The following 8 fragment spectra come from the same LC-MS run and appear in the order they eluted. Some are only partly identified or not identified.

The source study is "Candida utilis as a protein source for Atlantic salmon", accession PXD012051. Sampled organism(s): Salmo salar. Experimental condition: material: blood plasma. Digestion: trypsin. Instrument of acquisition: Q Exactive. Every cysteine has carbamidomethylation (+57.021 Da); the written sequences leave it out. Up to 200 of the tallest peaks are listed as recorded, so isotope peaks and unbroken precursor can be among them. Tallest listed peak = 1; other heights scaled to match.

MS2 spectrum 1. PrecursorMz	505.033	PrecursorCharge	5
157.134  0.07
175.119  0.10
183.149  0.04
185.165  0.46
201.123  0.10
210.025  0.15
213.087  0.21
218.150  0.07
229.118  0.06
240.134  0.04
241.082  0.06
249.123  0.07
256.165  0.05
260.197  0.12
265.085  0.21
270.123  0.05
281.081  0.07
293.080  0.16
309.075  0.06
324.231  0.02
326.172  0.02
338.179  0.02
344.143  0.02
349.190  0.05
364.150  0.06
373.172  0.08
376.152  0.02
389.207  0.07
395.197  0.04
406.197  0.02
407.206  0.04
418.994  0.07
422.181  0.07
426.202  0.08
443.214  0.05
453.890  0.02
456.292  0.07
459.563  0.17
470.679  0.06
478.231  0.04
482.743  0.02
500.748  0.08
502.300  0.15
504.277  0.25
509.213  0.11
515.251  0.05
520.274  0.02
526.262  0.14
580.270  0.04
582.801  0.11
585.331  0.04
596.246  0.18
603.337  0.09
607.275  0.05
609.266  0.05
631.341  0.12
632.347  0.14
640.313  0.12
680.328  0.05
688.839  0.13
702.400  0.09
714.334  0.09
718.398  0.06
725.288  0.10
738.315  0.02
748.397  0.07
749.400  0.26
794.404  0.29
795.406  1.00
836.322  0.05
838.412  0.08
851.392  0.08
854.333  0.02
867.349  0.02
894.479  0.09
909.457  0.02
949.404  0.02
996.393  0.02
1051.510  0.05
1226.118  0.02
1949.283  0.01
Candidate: MKFSDEEEFPDLSLHNNHMAK selected as M+2, probability 99%
Peak identities: 218.15 -> y2, 349.19 -> y3, 714.33 -> y6, 851.39 -> y7, 426.20 -> y7^2, 482.74 -> y8^2, 1051.51 -> y9, 526.26 -> y9^2, 582.80 -> y10^2, 640.31 -> y11^2, 688.84 -> y12^2, 459.56 -> y12^3, 407.21 -> b3, 609.27 -> b5, 738.32 -> b6, 867.35 -> b7, 996.39 -> b8, 201.12 -> y2-NH3, 680.33 -> y12-NH3^2, 326.17 -> int PDL, 338.18 -> int SLH, 478.23 -> int KFSD

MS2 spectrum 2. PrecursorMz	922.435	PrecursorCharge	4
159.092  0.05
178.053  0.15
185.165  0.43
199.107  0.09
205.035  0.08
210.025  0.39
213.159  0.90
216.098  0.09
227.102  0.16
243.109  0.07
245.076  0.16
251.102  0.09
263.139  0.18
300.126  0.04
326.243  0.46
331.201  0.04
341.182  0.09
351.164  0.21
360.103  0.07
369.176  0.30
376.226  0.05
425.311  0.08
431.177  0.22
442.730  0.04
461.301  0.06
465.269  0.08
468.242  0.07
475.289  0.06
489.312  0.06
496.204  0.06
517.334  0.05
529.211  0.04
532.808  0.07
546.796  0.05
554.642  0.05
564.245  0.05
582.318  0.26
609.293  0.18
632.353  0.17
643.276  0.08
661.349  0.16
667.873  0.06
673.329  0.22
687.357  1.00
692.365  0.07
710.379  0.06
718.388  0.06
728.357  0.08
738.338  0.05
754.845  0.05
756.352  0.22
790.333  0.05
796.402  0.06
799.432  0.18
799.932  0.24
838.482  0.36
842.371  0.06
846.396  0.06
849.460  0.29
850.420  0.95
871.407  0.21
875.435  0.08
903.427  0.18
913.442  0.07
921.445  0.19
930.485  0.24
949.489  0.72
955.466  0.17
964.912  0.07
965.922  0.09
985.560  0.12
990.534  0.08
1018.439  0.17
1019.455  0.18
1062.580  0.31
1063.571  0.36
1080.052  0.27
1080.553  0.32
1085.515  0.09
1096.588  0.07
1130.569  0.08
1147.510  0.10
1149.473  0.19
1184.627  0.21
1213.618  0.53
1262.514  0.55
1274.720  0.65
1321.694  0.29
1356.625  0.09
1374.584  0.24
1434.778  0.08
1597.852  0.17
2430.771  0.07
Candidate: IPEGPDFFDEDYTGNQYVYLHAQFPSHKLEK selected as M+2, probability 98%
Peak identities: 517.33 -> y4, 838.48 -> y7, 985.56 -> y8, 1184.63 -> y10, 1321.69 -> y11, 661.35 -> y11^2, 1434.78 -> y12, 1597.85 -> y13, 799.43 -> y13^2, 930.49 -> y15^2, 1080.05 -> y18^2, 1130.57 -> y19^2, 609.29 -> b6, 756.35 -> b7, 903.43 -> b8, 1018.44 -> b9, 1147.51 -> b10, 1262.51 -> b11, 1096.59 -> y9-NH3, 738.34 -> b7-H2O, 728.36 -> a7, 300.13 -> int GNQ, 360.10 -> int DED, 496.20 -> int PEGPD, 692.37 -> int PSHKLE, 799.93 -> y13^2 13C, 1080.55 -> y18^2 13C

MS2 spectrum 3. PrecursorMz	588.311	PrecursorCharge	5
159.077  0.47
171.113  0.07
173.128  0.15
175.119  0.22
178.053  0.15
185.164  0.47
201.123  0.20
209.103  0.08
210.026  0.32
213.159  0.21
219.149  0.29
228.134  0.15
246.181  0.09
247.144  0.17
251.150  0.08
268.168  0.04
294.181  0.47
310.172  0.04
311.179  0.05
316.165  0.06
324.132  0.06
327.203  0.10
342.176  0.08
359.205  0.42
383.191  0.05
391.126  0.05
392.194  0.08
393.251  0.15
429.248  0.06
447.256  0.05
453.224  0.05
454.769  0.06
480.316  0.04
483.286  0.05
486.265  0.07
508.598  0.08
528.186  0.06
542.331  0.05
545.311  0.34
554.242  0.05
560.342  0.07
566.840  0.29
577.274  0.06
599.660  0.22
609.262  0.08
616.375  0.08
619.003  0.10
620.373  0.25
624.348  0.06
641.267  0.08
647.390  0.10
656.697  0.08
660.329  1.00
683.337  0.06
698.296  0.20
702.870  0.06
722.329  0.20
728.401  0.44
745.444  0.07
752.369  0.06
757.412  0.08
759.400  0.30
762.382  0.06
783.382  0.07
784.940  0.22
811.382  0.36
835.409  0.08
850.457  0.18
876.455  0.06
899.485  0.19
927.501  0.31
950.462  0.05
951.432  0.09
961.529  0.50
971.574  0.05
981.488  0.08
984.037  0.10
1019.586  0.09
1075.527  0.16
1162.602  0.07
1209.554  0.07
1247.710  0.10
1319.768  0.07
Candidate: SADM(ox)QHLGILGPMIHADIGDKVNIVFK selected as M+2, probability 95%; or SADMQH(ox)LGILGPMIHADIGDKVNIVFK selected as M+2, probability 5%
Peak identities (first sequence): 294.18 -> y2, 393.25 -> y3, 620.37 -> y5, 1019.59 -> y9, 566.84 -> y10^2, 1247.71 -> y11, 624.35 -> y11^2, 728.40 -> y13^2, 784.94 -> y14^2, 850.46 -> y15^2, 599.66 -> y16^3, 927.50 -> y17^2, 984.04 -> y18^2, 159.08 -> b2, 951.43 -> b9-H2O, 950.46 -> b18-NH3^2, 268.17 -> int LGP, 324.13 -> int HAD, 327.20 -> int VNI, 391.13 -> int DM(ox)Q, 453.22 -> int MIHA, 528.19 -> int DM(ox)QH

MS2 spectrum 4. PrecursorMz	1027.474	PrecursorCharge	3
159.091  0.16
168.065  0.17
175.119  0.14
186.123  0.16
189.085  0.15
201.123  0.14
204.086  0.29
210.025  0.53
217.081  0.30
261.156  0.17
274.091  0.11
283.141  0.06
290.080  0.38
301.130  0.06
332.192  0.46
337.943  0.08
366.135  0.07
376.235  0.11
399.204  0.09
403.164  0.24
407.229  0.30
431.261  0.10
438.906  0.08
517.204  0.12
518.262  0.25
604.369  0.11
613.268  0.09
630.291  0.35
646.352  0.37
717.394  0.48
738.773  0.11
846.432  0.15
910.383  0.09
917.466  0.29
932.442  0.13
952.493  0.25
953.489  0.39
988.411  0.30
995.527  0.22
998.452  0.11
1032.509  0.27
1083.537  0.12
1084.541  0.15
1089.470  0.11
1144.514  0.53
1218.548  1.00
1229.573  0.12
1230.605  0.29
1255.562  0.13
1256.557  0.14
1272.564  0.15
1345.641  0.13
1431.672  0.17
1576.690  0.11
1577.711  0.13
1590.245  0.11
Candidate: CEINIQDDVM(ox)TVNVNVGEDAEASQVAGGK selected as M+2, probability 95%
Peak identities: 261.16 -> y3, 332.19 -> y4, 431.26 -> y5, 646.35 -> y7, 717.39 -> y8, 846.43 -> y9, 917.47 -> y10, 1218.55 -> y13, 1431.67 -> y15, 290.08 -> b2, 403.16 -> b3, 517.20 -> b4, 630.29 -> b5, 988.41 -> b8, 186.12 -> y2-H2O, 1144.51 -> y12-NH3, 613.27 -> b5-NH3, 201.12 -> int TV

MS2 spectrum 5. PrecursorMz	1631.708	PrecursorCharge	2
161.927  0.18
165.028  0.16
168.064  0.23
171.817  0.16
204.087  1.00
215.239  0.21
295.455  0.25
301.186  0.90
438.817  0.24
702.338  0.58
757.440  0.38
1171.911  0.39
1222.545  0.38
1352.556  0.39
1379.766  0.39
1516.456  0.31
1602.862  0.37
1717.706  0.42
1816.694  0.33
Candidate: GSMVQDDEIDAPVSVAYMMSETSDAGASDGPK selected as M+2, probability 60%; or something else, probability 40%
Peak identities: 301.19 -> y3, 702.34 -> y8, 1352.56 -> y14, 1717.71 -> y17

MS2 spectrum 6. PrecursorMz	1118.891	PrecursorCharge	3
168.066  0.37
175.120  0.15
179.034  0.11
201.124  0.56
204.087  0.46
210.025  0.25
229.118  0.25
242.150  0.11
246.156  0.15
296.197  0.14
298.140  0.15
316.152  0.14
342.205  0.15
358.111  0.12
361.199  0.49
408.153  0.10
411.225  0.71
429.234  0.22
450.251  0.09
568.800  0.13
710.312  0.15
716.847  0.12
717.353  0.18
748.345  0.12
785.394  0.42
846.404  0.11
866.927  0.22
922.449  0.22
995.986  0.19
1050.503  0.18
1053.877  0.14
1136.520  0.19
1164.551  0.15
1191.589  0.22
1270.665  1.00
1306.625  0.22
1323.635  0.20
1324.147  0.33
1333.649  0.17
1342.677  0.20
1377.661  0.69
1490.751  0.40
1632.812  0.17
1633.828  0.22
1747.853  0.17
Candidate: LDLSLQTEADYLELDAALAQQQHSFTGFAR selected as M+3, probability 90%
Peak identities: 175.12 -> y1, 246.16 -> y2, 450.25 -> y4, 785.39 -> y7, 922.45 -> y8, 1050.50 -> y9, 1306.63 -> y11, 1377.66 -> y12, 1490.75 -> y13, 1632.81 -> y15, 1747.85 -> y16, 229.12 -> b2, 342.21 -> b3, 429.23 -> b4, 411.23 -> b4-H2O, 201.12 -> a2, 242.15 -> int LQ, 298.14 -> int DLS-H2O, 316.15 -> int DLS, 1633.83 -> y15 13C

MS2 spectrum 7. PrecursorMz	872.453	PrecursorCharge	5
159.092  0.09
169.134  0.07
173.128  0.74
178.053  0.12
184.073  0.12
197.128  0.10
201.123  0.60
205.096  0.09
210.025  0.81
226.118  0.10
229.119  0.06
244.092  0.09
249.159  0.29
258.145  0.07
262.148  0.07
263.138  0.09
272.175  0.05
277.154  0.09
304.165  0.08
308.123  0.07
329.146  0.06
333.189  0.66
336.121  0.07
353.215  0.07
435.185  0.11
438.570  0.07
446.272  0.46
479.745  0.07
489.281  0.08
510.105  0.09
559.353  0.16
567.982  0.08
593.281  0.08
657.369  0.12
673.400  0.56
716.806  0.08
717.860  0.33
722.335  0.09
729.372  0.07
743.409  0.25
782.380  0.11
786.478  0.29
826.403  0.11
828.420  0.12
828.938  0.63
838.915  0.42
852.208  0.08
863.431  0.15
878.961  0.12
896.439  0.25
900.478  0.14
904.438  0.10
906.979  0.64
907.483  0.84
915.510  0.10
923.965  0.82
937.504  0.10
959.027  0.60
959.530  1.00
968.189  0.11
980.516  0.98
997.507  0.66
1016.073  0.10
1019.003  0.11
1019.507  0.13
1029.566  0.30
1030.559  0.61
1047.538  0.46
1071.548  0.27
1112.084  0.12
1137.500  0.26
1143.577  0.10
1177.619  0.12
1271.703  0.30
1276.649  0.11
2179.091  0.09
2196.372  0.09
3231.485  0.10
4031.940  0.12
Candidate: SLLGYSTSALDQTDDKLLDVYVFGVGDNVNKNELNLIASR selected as M+1, probability 90%
Peak identities: 262.15 -> y2, 333.19 -> y3, 446.27 -> y4, 559.35 -> y5, 673.40 -> y6, 786.48 -> y7, 915.51 -> y8, 1029.57 -> y9, 1271.70 -> y11, 828.94 -> y15^2, 906.98 -> y17^2, 980.52 -> y18^2, 201.12 -> b2, 1019.00 -> b19^2, 353.22 -> b4-H2O, 896.44 -> b17-NH3^2, 173.13 -> a2, 304.17 -> int VFG, 308.12 -> int GYS, 329.15 -> int DNV, 907.48 -> y17^2 13C, 1019.51 -> b19^2 13C

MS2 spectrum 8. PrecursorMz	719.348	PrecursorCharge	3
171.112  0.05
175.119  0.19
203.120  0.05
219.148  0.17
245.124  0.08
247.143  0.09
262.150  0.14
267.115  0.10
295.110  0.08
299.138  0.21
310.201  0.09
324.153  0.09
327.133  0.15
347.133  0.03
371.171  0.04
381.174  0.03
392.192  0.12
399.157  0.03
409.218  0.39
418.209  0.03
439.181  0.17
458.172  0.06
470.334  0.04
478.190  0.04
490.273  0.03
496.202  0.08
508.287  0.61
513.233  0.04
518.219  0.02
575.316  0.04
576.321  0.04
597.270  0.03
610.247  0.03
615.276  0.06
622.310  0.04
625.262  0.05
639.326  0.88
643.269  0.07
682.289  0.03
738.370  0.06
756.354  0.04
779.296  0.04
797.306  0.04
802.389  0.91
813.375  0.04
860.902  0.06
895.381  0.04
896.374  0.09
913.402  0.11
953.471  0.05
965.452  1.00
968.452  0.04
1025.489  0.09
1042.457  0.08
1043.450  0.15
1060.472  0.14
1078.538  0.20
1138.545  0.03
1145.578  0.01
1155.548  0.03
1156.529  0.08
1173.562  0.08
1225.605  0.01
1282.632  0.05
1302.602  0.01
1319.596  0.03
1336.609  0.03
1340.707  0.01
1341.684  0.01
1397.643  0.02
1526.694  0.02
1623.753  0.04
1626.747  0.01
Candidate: VFNGP(ox)PEDGFIYYMVFSR selected as M+2, probability 70%; or VFNGPP(ox)EDGFIYYMVFSR selected as M+2, probability 15%
Peak identities (first sequence): 175.12 -> y1, 262.15 -> y2, 409.22 -> y3, 508.29 -> y4, 639.33 -> y5, 802.39 -> y6, 965.45 -> y7, 1078.54 -> y8, 1225.61 -> y9, 1282.63 -> y10, 1397.64 -> y11, 1526.69 -> y12, 1623.75 -> y13, 247.14 -> b2, 418.21 -> b4, 245.12 -> y2-NH3, 392.19 -> y3-NH3, 490.27 -> y4-H2O, 219.15 -> a2, 267.12 -> int YM-CO, 295.11 -> int YM, 299.14 -> int YY-CO, 327.13 -> int YY, 458.17 -> int YYM